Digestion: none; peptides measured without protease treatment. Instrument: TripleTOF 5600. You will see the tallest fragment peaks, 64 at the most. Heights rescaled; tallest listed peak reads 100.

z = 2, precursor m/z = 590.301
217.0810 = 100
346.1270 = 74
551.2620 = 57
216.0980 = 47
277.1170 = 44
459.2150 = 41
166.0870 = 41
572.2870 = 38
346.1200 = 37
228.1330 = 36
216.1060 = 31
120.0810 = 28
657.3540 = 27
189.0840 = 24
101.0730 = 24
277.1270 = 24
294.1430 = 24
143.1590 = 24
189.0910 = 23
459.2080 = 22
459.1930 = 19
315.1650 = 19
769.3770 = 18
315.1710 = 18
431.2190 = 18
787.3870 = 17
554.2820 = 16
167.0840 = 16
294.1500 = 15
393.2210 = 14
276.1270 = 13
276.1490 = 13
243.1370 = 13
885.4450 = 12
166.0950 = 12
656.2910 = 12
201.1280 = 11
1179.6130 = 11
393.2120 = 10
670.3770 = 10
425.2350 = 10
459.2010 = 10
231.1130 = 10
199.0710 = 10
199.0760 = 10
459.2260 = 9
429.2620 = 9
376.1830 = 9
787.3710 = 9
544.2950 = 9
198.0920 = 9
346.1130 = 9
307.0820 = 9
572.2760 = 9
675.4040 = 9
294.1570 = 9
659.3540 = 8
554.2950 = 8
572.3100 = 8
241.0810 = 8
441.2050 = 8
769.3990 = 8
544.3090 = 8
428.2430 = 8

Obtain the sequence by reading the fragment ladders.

Taking the precursor at m/z 590.301 with its charge of 2+, we get a neutral mass of 1178.587 Da.

y ladder (C-terminus first), start = water + proton (19.018):
y1 166.0870: +147.0692 = F
y2 294.1430: +128.0560 = Q
y3 393.2120: +99.0690 = V
The gap from the last y ion to the whole peptide (MH+) is 786.38, which corresponds to an unresolved gap

We read the b series from the N-terminus, starting from a proton (1.007):
b2 217.0810: +216.0737 = perhaps C + L/I, or D + T, or E + S (order unknown)
b3 346.1270: +129.0460 = E
b4 459.2080: +113.0810 = L/I
b5 572.2870: +113.0790 = L/I
b7 787.3870: +215.1000 = perhaps N + T, or Q + S (order unknown)
From the last b ion to the whole peptide (MH+, less water): 374.20 = an unresolved gap

Together the steps give {216.0737}ELL{215.1000}VQF, with each open stretch written as its mass. Each L may be isoleucine.

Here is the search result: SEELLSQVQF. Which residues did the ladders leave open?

SE accounts for the 216.0737 gap (calc. 216.075).
SQ accounts for the 215.1000 gap (calc. 215.091).
Its calculated mass is 1178.582 Da, and the precursor gives 1178.587.

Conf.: near certain
Assigned peaks: y1 +F = 166.09, y2 +Q = 294.14, y3 +V = 393.21, b2 +SE = 217.08, b3 +E = 346.13, b4 +L = 459.21, b5 +L = 572.29, b7 +SQ = 787.39, y2-NH3 = 277.12, y3-NH3 = 376.18, b2-H2O = 199.07, b4-H2O = 441.21, b5-H2O = 554.28, b7-H2O = 769.38, a2 = 189.08, a5 = 544.30, internal-SQV = 315.17, imm(F) = 120.08